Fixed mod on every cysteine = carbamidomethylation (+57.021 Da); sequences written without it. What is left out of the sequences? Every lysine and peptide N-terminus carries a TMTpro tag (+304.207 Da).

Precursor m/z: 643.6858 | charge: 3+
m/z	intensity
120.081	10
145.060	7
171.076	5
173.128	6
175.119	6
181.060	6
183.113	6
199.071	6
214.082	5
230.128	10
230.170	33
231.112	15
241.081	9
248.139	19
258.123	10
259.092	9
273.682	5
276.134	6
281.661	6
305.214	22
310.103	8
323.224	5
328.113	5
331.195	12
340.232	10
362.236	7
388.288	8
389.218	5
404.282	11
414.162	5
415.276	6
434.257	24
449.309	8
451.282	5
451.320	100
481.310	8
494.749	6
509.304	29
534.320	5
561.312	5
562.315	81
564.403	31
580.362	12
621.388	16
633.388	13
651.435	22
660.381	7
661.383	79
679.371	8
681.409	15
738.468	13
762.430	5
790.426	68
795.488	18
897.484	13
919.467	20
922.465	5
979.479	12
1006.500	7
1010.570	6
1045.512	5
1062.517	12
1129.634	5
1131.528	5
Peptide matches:
* EQVEESGAGSSLK: high, 99%
Modified residues: only the fixed ones; Calculated monoisotopic mass: 1928.0348 Da; Explained intensity: 58%; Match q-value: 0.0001; Taxon: Mus musculus; Neutral mass: 1928.036 Da
Marked peaks:
451.32 y1
564.40 y2
651.44 y3
738.47 y4
795.49 y5
1010.57 y8
434.26 b1
562.32 b2
661.38 b3
790.43 b4
919.47 b5
1006.50 b6
561.31 y9-18^2+
1045.51 b7-18
534.32 a2
633.39 a3
762.43 a4
145.06 internal-SG
241.08 internal-EE-18
259.09 internal-EE
305.21 whole tag

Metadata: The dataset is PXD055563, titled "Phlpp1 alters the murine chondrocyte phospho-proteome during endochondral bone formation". The sample was sourced from Mus musculus. Proteins were cut into peptides with trypsin. Data acquired on Orbitrap Fusion Lumos.